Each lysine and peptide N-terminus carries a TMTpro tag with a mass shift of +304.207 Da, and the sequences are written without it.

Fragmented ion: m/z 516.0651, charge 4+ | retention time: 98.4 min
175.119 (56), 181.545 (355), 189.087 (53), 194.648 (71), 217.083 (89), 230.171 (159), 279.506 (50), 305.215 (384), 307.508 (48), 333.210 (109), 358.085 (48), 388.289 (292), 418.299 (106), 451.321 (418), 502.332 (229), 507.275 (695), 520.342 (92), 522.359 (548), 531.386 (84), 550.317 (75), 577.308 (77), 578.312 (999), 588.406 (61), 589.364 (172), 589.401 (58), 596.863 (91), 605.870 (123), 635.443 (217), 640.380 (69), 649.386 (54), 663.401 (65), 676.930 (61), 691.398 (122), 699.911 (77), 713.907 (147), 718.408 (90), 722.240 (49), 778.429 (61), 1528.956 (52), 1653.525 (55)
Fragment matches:
SE-CO internal 189.087
SE internal 217.083
whole tag 305.215
y1 451.321
SK-H2O internal 502.332
b2 507.275
SK internal 520.342
y2 522.359
a3 550.317
b3 578.312
b6-H2O²⁺ 596.863
b6²⁺ 605.870
y3 635.443
b7-H2O²⁺ 640.380
b7²⁺ 649.386
a4 663.401
y7-H2O²⁺ 676.930
b4 691.398
b8²⁺ 713.907
b5 778.429
Top candidate: SDAISKSELAK
Chance of being right: 0.99
Modifications: only the fixed ones
Chemical formula: C72[13C]21H160N16[15N]6O28
Theoretical neutral mass: 2060.2299 Da
Error: +0.7 ppm
Matched intensity: 69%
Cleavages seen: 9 of 10
Species: Mus musculus
Precursor neutral mass: 2060.231 Da
Order not shown by the fragments: S1-D2

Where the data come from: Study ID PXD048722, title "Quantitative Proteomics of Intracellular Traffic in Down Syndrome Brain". Sample from Mus musculus. Protease used: trypsin. Data acquired on Orbitrap Fusion.